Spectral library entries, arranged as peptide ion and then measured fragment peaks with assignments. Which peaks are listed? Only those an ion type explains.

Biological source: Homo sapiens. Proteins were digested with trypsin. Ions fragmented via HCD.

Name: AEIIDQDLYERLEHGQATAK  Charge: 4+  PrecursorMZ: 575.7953
-----
	101.071(11) <imm(Q)>
	102.055(30) <imm(E)>
	110.072(12) <imm(H)>
	129.102(24) <y1-H2O>
	130.086(13) <y1-NH3>
	136.076(14) <imm(Y)>
	147.113(24) <y1>
	173.092(90) <a2>
	199.181(61) <int II-CO>
	201.087(100) <b2>
	201.123(15) <y2-NH3>
	218.150(8) <y2>
	227.176(16) <int II>
	229.118(13) <int ID>
	244.093(17) <int DQ>
	314.171(22) <b3>
	356.690(6) <y7(2+)>
	359.119(14) <int DQD>
	390.235(7) <y4>
	472.202(5) <int IDQD>
	555.803(6) <y10(2+)>
	586.963(8) <y15(3+)>
	620.321(8) <y11(2+)>
	625.306(38) <y16(3+)>
	663.002(23) <y17(3+)>
	663.334(31) <y17(3+) M+1>
	701.858(34) <y12(2+)>
	712.373(13) <y7>
	758.401(32) <y13(2+)>
	807.395(7) <y14-NH3(2+)>
	815.912(44) <y14(2+)>
	871.430(15) <y15-NH3(2+)>
	879.941(28) <y15(2+)>
	928.445(8) <y16-H2O(2+)>
	928.944(13) <y16-NH3(2+)>
	937.456(91) <y16(2+)>
	993.998(14) <y17(2+)>
-----
Confidence: 99%

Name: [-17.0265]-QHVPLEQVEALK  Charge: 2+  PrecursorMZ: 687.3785
-----
	101.071(2) <imm(Q)>
	102.055(1) <imm(E)>
	110.071(3) <imm(H)>
	129.102(4) <y1-H2O>
	130.086(3) <y1-NH3>
	147.113(6) <y1>
	183.149(6) <int PL-CO>
	185.129(2) <int AL>
	211.144(4) <int PL>
	215.140(1) <int LE-CO>
	221.103(15) <a2>
	229.118(1) <int VE>
	243.135(2) <int LE>
	249.098(100) <b2>
	258.108(1) <int EQ>
	260.197(2) <y2>
	320.172(7) <a3>
	331.235(3) <y3>
	340.187(5) <int PLE>
	348.167(18) <b3>
	357.176(1) <int EQV>
	371.193(2) <int LEQ>
	460.276(5) <y4>
	468.246(9) <int PLEQ>
	513.795(3) <y9(2+)>
	559.345(3) <y5>
	567.315(6) <int PLEQV>
	696.356(5) <int PLEQVE>
	816.449(5) <y7>
	929.536(3) <y8>
	1026.585(27) <y9>
	1125.658(2) <y10>
-----
Confidence: 99%

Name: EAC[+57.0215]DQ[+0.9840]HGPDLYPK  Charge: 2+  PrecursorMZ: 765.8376
-----
	101.109(3) <imm(K)>
	110.072(11) <imm(H)>
	129.103(23) <y1-H2O>
	130.088(7) <y1-NH3>
	133.044(9) <imm(C(cam))>
	136.077(18) <imm(Y)>
	147.114(20) <y1>
	155.083(4) <int GP>
	173.093(7) <a2>
	183.077(3) <b2-H2O>
	201.088(7) <b2>
	226.157(20) <y2-H2O>
	244.167(100) <y2>
	245.079(3) <int DQ[+0.9840]>
	267.111(11) <int Q[+0.9840]H>
	276.067(3) <int C[+57.0215]D>
	343.110(5) <b3-H2O>
	407.231(11) <y3>
	458.138(3) <b4-H2O>
	463.742(4) <y8(2+)>
	520.318(10) <y4>
	665.794(8) <y11(2+)>
	701.316(3) <y12(2+)>
	714.252(5) <a6>
	724.238(5) <b6-H2O>
	732.398(5) <y6>
	742.249(8) <b6>
	756.830(24) <prec-H2O(2+)>
	781.262(5) <b7-H2O>
	789.418(13) <y7>
	799.278(4) <b7>
	926.479(8) <y8>
	993.339(7) <b9-H2O>
	1011.351(11) <b9>
	1096.450(3) <a10>
	1106.432(6) <b10-H2O>
	1124.442(11) <b10>
	1170.554(3) <y10>
	1259.509(6) <a11>
	1269.484(8) <b11-H2O>
	1287.502(19) <b11>
-----
Confidence: 99%

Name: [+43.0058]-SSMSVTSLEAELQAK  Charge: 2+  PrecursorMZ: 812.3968
-----
	101.071(18) <imm(Q)>
	102.054(7) <imm(E)>
	129.102(61) <y1-H2O>
	130.086(24) <y1-NH3>
	147.112(39) <y1>
	183.076(22) <int EA-H2O>
	200.102(40) <int QA>
	200.139(9) <y2-H2O>
	201.086(9) <int EA>
	201.123(20) <y2-NH3>
	218.149(20) <y2>
	242.149(13) <int LQ>
	314.171(9) <int LEA>
	328.198(16) <y3-H2O>
	329.180(24) <y3-NH3>
	330.164(12) <int SLE>
	331.106(62) <b3-H2O>
	346.208(37) <y3>
	349.117(27) <b3>
	418.138(60) <b4-H2O>
	436.148(29) <b4>
	459.291(41) <y4>
	588.335(19) <y5>
	642.341(8) <y6-NH3>
	659.372(33) <y6>
	788.415(42) <y7>
	901.496(33) <y8>
	988.529(49) <y9>
	1089.577(100) <y10>
	1188.644(24) <y11>
	1275.678(28) <y12>
-----
Confidence: 95%

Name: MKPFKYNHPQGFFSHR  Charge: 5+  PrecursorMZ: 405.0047
-----
	110.071(18) <imm(H)>
	120.081(100) <imm(F)>
	136.076(12) <imm(Y)>
	156.593(8) <y2(2+)>
	175.119(35) <y1>
	200.109(7) <y3(2+)>
	217.133(17) <int PF-CO>
	225.098(5) <int SH>
	226.119(14) <int PQ>
	245.128(6) <int PF>
	273.642(7) <y4(2+)>
	283.140(8) <int PQG>
	312.178(29) <y2>
	325.831(28) <y8(3+)>
	375.687(5) <y6(2+)>
	381.200(9) <y3-H2O>
	399.209(55) <y3>
	415.173(6) <int YNH>
	430.206(9) <int PQGF>
	430.712(11) <y7-H2O(2+)>
	431.207(15) <y7-NH3(2+)>
	488.242(17) <y8(2+)>
	543.266(10) <int KYNH>
	546.278(35) <y4>
	693.345(6) <y5>
	695.330(5) <y11(2+)>
	750.367(24) <y6>
	787.387(20) <int PFKYNH>
	878.428(7) <y7>
	975.479(12) <y8>
-----
Confidence: 99%

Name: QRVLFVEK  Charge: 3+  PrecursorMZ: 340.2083
-----
	102.056(7) <imm(E)>
	120.082(100) <imm(F)>
	129.103(68) <y1-H2O>
	130.087(32) <y1-NH3>
	147.114(49) <y1>
	185.166(30) <int VL-CO>
	201.124(10) <int VE-CO>
	213.161(5) <int VL>
	219.150(16) <int FV-CO>
	229.120(5) <int VE>
	247.145(8) <int FV>
	258.146(37) <y2-H2O>
	268.142(32) <b2-NH3>
	276.156(23) <y2>
	285.168(28) <b2>
	356.242(13) <a3>
	366.226(5) <b3-H2O>
	367.210(19) <b3-NH3>
	375.226(20) <y3>
	376.189(3) <int FVE>
	384.237(27) <b3>
	469.326(9) <a4>
	480.296(22) <b4-NH3>
	497.322(19) <b4>
	522.295(23) <y4>
	626.383(4) <b5-H2O>
	627.364(16) <b5-NH3>
	644.389(6) <b5>
	726.431(5) <b6-NH3>
-----
Confidence: 99%